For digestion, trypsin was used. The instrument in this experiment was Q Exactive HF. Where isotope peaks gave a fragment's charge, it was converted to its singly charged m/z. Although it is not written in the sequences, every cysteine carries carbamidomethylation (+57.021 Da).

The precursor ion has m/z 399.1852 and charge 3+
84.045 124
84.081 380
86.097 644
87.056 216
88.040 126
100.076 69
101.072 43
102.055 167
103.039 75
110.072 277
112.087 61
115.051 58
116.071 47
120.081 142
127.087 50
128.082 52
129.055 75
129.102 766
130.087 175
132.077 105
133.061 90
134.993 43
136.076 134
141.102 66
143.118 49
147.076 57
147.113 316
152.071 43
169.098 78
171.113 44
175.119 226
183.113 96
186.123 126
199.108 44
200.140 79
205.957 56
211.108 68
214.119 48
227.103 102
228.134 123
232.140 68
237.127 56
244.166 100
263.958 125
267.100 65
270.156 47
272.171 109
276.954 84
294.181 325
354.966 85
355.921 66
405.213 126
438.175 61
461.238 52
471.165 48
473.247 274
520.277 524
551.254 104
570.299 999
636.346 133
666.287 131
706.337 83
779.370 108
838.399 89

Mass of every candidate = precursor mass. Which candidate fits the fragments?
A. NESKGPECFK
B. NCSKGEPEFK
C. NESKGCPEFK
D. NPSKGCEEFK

Answer: B (NCSKGEPEFK). A count of matched b and y ions gives 2 for A, 5 for B, 3 for C and 3 for D.

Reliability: almost certain
Peak labels:
- E-H2O immonium, 84.045
- K-NH3 immonium, 84.081
- a1, 87.056
- E immonium, 102.055
- F immonium, 120.081
- y1-H2O, 129.102
- y1-NH3, 130.087
- y1, 147.113
- y2, 294.181
- y3-H2O, 405.213
- y8++, 461.238
- y4, 520.277
- y6, 706.337